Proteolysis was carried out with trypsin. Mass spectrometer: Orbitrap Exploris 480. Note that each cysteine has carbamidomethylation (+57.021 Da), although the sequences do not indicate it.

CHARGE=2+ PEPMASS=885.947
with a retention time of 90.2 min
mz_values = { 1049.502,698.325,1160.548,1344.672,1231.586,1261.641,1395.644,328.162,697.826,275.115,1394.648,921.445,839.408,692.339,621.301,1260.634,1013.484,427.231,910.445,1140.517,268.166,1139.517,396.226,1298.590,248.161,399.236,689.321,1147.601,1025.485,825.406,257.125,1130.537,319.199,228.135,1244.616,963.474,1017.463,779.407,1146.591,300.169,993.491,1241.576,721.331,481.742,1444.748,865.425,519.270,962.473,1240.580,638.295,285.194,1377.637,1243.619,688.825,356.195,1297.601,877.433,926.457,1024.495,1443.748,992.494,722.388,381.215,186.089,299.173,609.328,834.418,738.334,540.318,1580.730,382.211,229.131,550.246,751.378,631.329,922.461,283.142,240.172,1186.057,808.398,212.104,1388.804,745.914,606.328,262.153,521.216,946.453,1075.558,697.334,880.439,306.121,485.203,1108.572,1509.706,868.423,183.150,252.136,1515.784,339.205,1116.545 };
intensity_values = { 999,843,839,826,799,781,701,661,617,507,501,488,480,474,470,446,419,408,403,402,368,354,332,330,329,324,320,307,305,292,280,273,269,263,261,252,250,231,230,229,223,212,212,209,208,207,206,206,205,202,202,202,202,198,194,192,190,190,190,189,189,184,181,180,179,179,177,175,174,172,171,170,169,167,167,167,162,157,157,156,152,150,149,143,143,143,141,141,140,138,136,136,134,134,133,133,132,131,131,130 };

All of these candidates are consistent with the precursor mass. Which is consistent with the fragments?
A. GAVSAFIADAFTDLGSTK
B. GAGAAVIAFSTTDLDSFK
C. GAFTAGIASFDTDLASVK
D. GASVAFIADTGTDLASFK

Chosen: B (GAGAAVIAFSTTDLDSFK).

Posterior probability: 99%
Interpreted peaks: b3 at 186.089, a4 at 229.131, b4 at 257.125, internal GAAV at 299.173, a5 at 300.169, b5 at 328.162, y3 at 381.215, a6 at 399.236, b6 at 427.231, b7 at 540.318, y5 at 609.328, y13++ at 722.388, y7 at 825.406, parent-NH3++ at 877.433, y8 at 926.457, y9 at 1013.484, y10 at 1160.548, y11 at 1231.586, y12 at 1344.672, y13 at 1443.748, y13 isotope at 1444.748